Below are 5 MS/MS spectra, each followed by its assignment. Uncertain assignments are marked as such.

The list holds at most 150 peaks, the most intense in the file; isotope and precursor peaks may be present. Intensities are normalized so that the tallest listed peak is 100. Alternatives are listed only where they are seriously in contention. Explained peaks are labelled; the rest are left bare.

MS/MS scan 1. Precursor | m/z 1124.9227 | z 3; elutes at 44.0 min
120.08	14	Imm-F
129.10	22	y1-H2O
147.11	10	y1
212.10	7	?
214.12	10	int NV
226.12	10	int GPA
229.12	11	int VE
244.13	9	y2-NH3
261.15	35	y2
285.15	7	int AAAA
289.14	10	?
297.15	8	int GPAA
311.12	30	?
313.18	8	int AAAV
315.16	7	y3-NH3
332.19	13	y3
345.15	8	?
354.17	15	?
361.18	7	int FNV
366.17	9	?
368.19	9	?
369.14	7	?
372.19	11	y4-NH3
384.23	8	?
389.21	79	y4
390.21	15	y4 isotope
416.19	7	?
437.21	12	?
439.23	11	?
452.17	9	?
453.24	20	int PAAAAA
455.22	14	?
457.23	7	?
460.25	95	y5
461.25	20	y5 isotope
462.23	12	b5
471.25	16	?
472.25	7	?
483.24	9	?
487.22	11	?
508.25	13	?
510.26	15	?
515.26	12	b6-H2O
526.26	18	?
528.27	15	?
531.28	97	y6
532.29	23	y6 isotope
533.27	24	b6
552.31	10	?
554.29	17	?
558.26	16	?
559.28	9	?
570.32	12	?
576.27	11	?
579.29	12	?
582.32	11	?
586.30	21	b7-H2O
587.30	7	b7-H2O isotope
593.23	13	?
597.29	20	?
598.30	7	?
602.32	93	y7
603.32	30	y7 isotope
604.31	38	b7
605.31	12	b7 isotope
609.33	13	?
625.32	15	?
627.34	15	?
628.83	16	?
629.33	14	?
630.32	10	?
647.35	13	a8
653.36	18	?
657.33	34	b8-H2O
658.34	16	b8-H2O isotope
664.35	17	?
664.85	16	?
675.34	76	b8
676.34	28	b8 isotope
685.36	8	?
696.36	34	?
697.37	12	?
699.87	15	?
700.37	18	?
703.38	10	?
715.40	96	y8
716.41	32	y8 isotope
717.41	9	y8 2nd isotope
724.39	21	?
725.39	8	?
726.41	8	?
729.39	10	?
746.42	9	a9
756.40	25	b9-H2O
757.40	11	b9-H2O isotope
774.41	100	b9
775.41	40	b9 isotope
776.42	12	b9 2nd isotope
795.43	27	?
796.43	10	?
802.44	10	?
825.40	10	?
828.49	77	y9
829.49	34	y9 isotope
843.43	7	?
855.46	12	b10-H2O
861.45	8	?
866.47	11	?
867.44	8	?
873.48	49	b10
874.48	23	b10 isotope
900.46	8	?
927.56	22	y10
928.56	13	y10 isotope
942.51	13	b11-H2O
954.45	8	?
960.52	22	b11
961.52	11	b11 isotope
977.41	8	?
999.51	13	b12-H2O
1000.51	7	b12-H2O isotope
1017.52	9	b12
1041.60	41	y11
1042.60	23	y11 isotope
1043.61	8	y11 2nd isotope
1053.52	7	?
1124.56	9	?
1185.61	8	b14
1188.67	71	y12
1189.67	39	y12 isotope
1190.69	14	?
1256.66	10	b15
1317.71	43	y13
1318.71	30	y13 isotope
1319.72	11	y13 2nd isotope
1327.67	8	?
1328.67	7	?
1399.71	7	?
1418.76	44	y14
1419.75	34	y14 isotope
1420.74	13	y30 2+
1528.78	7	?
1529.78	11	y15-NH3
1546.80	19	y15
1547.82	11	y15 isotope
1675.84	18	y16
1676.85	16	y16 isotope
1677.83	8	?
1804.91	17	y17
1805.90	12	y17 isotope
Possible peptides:
#1 FGVSAAAAVVSGPAAAAAVEEQTEFNVILAAAGANK (prob. 99%)

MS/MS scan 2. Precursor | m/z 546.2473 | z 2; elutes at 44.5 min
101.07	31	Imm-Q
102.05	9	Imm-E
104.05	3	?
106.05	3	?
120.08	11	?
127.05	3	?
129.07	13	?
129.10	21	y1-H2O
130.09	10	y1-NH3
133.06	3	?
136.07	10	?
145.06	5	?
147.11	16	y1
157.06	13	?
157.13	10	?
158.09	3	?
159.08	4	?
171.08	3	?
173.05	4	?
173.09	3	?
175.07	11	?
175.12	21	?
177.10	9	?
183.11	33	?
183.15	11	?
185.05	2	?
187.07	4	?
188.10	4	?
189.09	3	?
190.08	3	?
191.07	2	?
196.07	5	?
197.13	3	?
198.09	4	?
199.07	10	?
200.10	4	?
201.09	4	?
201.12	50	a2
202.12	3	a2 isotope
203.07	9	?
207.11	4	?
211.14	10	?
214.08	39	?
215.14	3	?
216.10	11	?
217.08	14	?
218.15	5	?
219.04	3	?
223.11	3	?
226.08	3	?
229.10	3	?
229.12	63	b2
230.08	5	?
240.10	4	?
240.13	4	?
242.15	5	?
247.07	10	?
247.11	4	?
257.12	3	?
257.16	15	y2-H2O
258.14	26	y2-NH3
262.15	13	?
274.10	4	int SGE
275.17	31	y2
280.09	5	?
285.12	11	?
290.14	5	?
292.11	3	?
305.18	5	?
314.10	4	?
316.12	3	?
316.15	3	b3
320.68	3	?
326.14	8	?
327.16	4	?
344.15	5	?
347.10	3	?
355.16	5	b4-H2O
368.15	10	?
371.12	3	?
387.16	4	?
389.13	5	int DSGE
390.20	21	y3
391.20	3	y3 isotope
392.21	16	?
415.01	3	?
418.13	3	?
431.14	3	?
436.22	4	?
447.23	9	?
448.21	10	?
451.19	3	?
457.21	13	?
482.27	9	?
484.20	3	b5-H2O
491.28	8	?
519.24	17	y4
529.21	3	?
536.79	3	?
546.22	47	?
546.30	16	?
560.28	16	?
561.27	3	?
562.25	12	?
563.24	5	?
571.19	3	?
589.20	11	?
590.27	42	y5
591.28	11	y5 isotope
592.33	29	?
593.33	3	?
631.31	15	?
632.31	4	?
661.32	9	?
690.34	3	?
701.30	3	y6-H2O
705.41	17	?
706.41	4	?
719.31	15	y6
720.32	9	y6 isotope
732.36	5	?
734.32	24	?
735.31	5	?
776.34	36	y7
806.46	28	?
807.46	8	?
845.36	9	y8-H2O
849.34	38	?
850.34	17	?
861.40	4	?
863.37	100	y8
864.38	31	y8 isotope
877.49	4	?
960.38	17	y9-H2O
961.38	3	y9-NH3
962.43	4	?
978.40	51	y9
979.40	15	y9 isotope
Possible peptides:
#1 LDSGEAEDQK (prob. 99%)

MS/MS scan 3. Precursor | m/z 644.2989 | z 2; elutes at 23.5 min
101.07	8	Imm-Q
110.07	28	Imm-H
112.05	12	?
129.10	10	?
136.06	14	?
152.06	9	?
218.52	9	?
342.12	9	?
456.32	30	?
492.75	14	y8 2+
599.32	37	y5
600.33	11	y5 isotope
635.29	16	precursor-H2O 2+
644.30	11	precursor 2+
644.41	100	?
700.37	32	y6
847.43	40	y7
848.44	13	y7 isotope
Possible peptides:
#1 [Acetyl]-M[Oxidation]NHFTPAQQR (prob. 90%)

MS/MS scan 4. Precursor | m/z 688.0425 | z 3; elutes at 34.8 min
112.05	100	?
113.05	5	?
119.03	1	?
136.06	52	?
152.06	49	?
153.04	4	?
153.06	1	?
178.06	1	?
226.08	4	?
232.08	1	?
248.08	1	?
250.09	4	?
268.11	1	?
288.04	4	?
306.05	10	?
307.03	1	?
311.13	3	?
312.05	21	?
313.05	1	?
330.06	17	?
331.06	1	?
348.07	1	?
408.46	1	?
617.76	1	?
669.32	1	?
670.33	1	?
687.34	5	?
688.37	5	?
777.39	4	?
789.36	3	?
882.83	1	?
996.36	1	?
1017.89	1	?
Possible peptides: none found

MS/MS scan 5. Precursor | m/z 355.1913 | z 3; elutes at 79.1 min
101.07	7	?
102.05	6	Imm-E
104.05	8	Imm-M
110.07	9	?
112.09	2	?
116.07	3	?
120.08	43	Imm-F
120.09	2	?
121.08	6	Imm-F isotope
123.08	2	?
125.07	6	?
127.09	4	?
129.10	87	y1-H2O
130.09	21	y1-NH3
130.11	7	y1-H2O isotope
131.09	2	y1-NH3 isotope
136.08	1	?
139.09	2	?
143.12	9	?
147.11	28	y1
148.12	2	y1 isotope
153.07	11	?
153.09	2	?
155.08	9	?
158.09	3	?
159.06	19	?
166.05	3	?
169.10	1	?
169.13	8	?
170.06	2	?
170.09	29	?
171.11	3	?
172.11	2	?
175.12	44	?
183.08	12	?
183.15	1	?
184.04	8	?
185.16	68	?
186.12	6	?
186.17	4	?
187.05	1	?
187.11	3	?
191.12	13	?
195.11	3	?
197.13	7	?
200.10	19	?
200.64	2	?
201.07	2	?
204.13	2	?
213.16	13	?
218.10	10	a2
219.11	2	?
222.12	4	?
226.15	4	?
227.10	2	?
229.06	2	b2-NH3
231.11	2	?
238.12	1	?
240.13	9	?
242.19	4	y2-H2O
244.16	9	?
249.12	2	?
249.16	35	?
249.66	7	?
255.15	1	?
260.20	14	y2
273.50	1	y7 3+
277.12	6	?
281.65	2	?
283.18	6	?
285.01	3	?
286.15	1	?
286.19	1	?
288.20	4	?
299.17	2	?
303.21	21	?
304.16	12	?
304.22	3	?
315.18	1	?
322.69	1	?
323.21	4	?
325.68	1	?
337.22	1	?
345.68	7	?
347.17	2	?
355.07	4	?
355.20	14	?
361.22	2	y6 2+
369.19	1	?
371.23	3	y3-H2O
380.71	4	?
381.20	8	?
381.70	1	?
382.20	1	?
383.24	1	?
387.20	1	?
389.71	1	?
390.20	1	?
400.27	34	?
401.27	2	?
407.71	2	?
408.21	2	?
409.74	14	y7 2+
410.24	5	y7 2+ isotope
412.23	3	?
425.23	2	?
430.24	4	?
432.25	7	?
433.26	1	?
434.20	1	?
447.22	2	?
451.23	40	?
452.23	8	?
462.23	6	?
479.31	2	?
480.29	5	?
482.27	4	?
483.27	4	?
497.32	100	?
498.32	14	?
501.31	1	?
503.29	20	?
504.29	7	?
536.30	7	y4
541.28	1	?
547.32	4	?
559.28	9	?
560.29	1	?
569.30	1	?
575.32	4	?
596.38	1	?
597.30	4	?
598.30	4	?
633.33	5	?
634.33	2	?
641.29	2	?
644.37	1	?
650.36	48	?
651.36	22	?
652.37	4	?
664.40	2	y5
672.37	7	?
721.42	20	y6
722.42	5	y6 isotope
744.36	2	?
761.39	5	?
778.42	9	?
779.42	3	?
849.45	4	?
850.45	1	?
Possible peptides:
#1 NMPGKFEIK (prob. 95%)

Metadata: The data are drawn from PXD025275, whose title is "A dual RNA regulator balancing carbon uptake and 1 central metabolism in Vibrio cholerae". The specimen is from Vibrio cholerae O1 biovar El Tor str. N16961. Recorded for this sample: material: cell lysate immunoprecipitate; genotype: wild type with SPA-tagged vcdP over-expression plasmid; treatment: anti-FLAG pull-down; medium: LB; time: mid-log phase. The peptides result from digestion with trypsin. Fragment spectra were generated by HCD and measured on Q Exactive Plus.